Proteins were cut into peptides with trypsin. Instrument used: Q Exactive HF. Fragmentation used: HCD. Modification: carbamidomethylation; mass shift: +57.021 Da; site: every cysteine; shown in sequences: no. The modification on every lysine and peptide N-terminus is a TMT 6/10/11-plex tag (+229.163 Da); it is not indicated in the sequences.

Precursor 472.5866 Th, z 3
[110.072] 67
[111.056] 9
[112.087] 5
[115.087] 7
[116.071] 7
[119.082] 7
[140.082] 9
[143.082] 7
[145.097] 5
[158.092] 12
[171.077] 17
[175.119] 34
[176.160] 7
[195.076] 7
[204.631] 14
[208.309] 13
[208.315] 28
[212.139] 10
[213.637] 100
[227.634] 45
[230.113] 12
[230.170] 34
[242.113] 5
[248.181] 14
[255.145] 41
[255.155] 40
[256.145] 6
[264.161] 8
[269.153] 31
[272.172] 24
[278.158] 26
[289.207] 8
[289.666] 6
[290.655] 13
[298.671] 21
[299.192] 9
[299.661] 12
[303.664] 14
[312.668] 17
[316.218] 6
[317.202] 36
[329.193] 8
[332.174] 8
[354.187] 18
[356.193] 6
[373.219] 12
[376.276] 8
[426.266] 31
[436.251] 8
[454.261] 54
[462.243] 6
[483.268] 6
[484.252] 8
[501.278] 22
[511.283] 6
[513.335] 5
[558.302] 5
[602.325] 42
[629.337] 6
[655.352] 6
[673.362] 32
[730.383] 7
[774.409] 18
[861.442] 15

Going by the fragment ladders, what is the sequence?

Taking the precursor at m/z 472.5866 with its charge of 3+, we get a neutral mass of 1414.738 Da.

y ladder as read from the C-terminus, with water plus a proton (19.018) as the base:
y1 175.119: +156.101 = R
y2 272.172: +97.053 = P
y3 373.219: +101.047 = T
y4 501.278: +128.059 = Q
y5 602.325: +101.047 = T
y6 673.362: +71.037 = A
y7 774.409: +101.047 = T
y8 861.442: +87.033 = S
What is left from the last y ion to MH+: 554.30 = residues not identified by this step

The b-ion series, read from the N-terminus, with a start of 1.007 (one proton):
b1 317.202: +316.195 = S with the terminal +229.16
b2 454.261: +137.059 = H

Between the cleavages of b 454.261 and y 861.442, by the precursor mass: 101.05 = T

SHTSTATQTPR, calculated mass 1414.737 Da, is the peptide that was matched.

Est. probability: 0.99
Peak annotations: 175.119 y1, 272.172 y2, 373.219 y3, 501.278 y4, 602.325 y5, 673.362 y6, 774.409 y7, 861.442 y8, 317.202 b1, 454.261 b2, 227.634 b2 2+, 278.158 b3 2+, 158.092 y1-NH3, 255.145 y2-NH3, 356.193 y3-NH3, 483.268 y4-H2O, 484.252 y4-NH3, 655.352 y6-H2O, 436.251 b2-H2O, 269.153 b3-H2O 2+, 312.668 b4-H2O 2+, 289.207 a1, 426.266 a2, 230.113 internal TQ, 110.072 imm H, 112.087 imm R-NH3, 230.170 whole tag